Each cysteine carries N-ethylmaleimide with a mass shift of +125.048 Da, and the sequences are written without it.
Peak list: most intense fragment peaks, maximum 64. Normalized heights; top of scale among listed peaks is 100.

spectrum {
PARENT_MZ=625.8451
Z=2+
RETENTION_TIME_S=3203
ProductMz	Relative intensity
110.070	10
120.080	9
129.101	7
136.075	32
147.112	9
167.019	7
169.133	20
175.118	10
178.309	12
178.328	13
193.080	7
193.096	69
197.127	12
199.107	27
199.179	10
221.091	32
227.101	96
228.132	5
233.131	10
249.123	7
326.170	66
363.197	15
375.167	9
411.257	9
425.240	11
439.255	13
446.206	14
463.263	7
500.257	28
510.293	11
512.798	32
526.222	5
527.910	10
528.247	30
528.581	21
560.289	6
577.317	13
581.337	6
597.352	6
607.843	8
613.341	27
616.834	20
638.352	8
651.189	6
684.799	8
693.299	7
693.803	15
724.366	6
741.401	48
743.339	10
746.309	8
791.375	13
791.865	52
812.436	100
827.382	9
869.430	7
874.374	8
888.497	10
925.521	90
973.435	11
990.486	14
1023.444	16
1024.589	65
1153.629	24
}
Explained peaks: Imm-H 110.070, y1 175.118, a2 199.107, b2 227.101, b3 326.170, y3 363.197, a4 411.257, b4 439.255, y8^2 463.263, y4 500.257, b5 510.293, y9^2 512.798, y10^2 577.317, y5 613.341, parent-18^2 616.834, b6 638.352, y6-17 724.366, y6 741.401, y7 812.436, b8 888.497, y8 925.521, y9 1024.589, y10 1153.629
Candidates:
1) PEVLAQLHSTR (high)
Modified residues: none
Formula: C54H91N17O17
Theoretical neutral mass: 1249.6779 Da
Mass error: -1.8 ppm
Peptide ends: one end was not made by the enzyme

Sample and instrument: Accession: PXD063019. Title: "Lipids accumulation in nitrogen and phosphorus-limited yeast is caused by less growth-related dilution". The study covers Yarrowia lipolytica and Rhodotorula toruloides. Conditions of this sample: strain: IFO0880; material: cells; method: label-free data-dependent acquisition, Orbitrap Fusion Lumos. Proteolysis was carried out with trypsin. The method of fragmentation was HCD.